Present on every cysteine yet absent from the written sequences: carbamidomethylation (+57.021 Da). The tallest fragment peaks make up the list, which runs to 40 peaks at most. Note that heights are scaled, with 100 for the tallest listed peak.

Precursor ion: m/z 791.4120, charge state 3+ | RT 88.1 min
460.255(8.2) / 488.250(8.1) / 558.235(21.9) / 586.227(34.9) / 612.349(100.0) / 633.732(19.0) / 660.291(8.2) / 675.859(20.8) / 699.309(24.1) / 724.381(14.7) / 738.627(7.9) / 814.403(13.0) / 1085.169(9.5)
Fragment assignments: 612.349 is y6, 814.403 is y8, 675.859 is y14^2, 724.381 is y15^2, 586.227 is b5, 699.309 is b6, 488.250 is b5-98, 558.235 is a5
Possible identities:
  [Gln->pyro-Glu]-QPS[Phospho]PLLLLPPPAGLTSDPGPSVR (fairly confident, 90%)
Chemical formula: C105H171N26O34P
Monoisotopic mass: 2371.2189 Da
Precursor mass error: -2.0 ppm
Bond coverage: 6 of 22
Measured neutral mass: 2371.214 Da

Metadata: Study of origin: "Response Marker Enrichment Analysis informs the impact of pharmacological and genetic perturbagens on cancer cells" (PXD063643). The sample comes from Homo sapiens. The sample: strain: MV4-11; material: acute myeloid leukaemia cell line cells; health: acute myeloid leukaemia; extract: phosphopeptide enrichment (TiO2). Proteins were digested with trypsin. The instrument was Q Exactive.